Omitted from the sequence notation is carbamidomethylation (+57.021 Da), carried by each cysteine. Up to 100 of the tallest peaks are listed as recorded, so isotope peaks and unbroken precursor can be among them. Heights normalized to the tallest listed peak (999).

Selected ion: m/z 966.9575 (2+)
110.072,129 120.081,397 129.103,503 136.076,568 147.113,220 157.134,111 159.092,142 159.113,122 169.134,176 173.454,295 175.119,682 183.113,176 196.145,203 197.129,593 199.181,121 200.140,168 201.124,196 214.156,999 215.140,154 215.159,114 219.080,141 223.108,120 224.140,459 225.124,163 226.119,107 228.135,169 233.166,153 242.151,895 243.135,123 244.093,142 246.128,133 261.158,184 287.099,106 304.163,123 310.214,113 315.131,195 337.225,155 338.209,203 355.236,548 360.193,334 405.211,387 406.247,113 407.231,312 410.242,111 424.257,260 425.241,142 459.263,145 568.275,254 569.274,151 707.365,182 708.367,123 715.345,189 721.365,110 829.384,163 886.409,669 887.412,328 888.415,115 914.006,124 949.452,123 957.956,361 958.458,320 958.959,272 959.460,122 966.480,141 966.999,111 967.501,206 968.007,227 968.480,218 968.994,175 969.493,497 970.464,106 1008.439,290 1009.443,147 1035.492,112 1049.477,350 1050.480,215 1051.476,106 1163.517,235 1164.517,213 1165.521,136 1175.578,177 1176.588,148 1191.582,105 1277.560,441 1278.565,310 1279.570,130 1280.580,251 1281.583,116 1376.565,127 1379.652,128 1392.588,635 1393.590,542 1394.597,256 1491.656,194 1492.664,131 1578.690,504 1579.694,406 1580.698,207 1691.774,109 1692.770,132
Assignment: QLISVDNNYGNFYTER
Match probability: 99%
PTMs: none
Chemical formula: C85H125N23O29
Bonds covered: 14 of 15
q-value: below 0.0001
Observed mass: 1931.900 Da
Residues the ladder does not order: Q1-L2
What each peak is: imm(F) = 120.08 | imm(Y) = 136.08 | y(1)+ = 175.12 | internal IS-H2O = 183.11 | internal IS = 201.12 | a(2)+ = 214.16 | a(2)+ M+1 = 215.16 | b(2)-H2O+ = 224.14 | b(2)-NH3+ = 225.12 | b(2)+ = 242.15 | y(2)+ = 304.16 | b(3)-H2O+ = 337.23 | b(3)-NH3+ = 338.21 | b(3)+ = 355.24 | y(3)+ = 405.21 | b(4)-H2O+ = 424.26 | b(4)-NH3+ = 425.24 | y(4)+ = 568.28 | y(4)+ M+1 = 569.27 | y(5)+ = 715.35 | y(6)+ = 829.38 | y(7)+ = 886.41 | y(7)+ M+1 = 887.41 | y(7)+ M+2 = 888.42 | precursor-H2O++ = 957.96 | precursor-H2O++ M+1 = 958.46 | precursor-H2O++ M+2 = 958.96 | precursor-H2O++ M+3 = 959.46 | y(8)+ = 1049.48 | y(8)+ M+1 = 1050.48 | y(8)+ M+2 = 1051.48 | y(9)+ = 1163.52 | y(9)+ M+1 = 1164.52 | y(9)+ M+2 = 1165.52 | y(10)+ = 1277.56 | y(10)+ M+1 = 1278.57 | y(10)+ M+2 = 1279.57 | y(11)+ = 1392.59 | y(11)+ M+1 = 1393.59 | y(11)+ M+2 = 1394.60 | y(12)+ = 1491.66 | y(12)+ M+1 = 1492.66 | y(13)+ = 1578.69 | y(13)+ M+1 = 1579.69 | y(13)+ M+2 = 1580.70 | y(14)+ = 1691.77 | y(14)+ M+1 = 1692.77

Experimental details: Sample conditions: organism: mouse cecal microbiota; treatment: 100% U-13C glucose labelling; medium: deoxygenated M9 medium with 0.3 g/L sodium thioglycolate; setting: anaerobic incubation. The protease here was trypsin. Mass spectrometer Orbitrap Fusion Lumos, fragmentation HCD.